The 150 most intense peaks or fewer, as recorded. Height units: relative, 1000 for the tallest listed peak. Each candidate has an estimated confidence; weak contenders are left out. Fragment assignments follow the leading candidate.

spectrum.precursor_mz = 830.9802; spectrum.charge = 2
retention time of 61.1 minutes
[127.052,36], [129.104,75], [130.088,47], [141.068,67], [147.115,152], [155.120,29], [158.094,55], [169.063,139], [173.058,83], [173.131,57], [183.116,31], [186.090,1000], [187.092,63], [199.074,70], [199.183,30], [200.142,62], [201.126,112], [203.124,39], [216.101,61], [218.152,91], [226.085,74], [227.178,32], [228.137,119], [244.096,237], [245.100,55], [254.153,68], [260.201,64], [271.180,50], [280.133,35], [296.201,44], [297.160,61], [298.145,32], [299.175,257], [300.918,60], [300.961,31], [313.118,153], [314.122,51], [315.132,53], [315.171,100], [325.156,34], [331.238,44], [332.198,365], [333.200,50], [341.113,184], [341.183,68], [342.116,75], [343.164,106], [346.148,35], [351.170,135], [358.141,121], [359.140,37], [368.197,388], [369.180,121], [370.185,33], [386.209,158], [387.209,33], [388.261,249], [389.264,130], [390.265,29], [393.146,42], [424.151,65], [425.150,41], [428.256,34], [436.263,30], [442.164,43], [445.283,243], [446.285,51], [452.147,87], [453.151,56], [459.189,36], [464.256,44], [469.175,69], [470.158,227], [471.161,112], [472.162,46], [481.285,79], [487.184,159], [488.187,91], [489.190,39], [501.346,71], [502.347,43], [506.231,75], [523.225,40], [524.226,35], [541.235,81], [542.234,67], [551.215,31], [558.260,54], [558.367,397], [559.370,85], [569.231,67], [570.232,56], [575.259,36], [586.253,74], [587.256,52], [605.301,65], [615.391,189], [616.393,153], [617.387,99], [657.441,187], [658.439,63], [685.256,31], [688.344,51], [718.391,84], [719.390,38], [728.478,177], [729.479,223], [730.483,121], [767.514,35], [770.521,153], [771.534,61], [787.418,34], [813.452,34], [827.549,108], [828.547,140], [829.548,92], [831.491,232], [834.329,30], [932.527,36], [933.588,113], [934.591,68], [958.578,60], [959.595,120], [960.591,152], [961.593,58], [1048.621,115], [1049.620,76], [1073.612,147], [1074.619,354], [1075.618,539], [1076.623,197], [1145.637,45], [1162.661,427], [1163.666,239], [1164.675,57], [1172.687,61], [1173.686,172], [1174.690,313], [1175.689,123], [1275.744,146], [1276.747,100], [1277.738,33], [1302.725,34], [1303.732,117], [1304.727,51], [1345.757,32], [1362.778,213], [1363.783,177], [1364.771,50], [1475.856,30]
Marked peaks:
147.115	y1
218.152	y2
332.198	y3
445.283	y4
558.367	y5
657.441	y6
770.521	y7
933.588	y8
1048.621	y9
1162.661	y10
1275.744	y11
1362.778	y12
1475.856	y13
186.090	b2
299.175	b3
386.209	b4
129.104	y1-H2O
130.088	y1-NH3
200.142	y2-H2O
201.126	y2-NH3
315.171	y3-NH3
428.256	y4-NH3
1145.637	y10-NH3
1345.757	y12-NH3
169.063	b2-NH3
368.197	b4-H2O
369.180	b4-NH3
481.285	b5-H2O
158.094	a2
271.180	a3
199.183	internal LI-CO
227.178	internal LI
228.137	internal NL
343.164	internal IND
393.146	internal NDY
506.231	internal INDY
187.092	b2 M+1
333.200	y3 M+1
370.185	b4-NH3 M+1
387.209	b4 M+1
446.285	y4 M+1
559.370	y5 M+1
658.439	y6 M+1
934.591	y8 M+1
1049.620	y9 M+1
1163.666	y10 M+1
1164.675	y10 M+2
1276.747	y11 M+1
1363.783	y12 M+1
Match: ANLSINDYLVLINAK
Certainty: very high, 99%
Modifications: none; Bonds covered: 13 of 14; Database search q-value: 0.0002; Source protein: SGNH/GDSL hydrolase family protein (RAK27_08070, A0AAW9JYN4); Order not shown by the fragments: A1-N2
Looks chimeric with: NGANEVDMVINIGALK (2+, m/z 829.45): y2 260.201, y3 331.238, y4 388.261, y5 501.346, y6 615.391, y7 728.478, y8 827.549, y10 1073.612, y11 1172.687

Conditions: Conditions of this sample: material: bacterial cells; medium: meat simulation medium; time: exponential growth phase. Digestion enzyme: trypsin. For these measurements the instrument was Q Exactive HF-X and fragmentation was done by HCD.